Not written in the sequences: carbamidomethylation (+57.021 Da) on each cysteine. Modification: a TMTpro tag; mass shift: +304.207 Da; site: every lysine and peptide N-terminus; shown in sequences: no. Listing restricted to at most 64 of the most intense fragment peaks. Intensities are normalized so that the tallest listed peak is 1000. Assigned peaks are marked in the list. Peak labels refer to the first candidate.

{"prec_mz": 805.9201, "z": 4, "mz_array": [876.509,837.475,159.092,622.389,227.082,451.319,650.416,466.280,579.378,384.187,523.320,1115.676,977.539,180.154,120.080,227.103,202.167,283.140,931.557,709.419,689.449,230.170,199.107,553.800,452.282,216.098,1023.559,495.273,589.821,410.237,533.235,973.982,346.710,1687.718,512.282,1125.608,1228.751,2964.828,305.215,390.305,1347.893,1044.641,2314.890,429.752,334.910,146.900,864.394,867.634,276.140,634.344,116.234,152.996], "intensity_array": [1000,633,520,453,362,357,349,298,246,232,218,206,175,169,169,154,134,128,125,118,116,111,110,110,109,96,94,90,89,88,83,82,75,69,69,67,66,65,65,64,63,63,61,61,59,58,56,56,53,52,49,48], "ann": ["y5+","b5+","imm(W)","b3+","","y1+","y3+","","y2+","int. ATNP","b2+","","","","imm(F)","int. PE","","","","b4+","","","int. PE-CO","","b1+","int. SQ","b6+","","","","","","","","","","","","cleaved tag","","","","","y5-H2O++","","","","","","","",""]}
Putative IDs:
1. FAVSQWTAAM(ox)SPSNFLATNPEAQK	0.90
Formula: C132[13C]14H224N32[15N]4O43S | Calculated monoisotopic mass: 3219.6520 Da | Error: -0.2 ppm | Intensity explained: 59% | Neutral mass: 3219.651 Da | Order taken from the database: T7-N19, P20-E21

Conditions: Digestion was done with trypsin. For these measurements the instrument was Orbitrap Exploris 480. Fragments with a clear isotope pattern were recalculated as singly charged ions.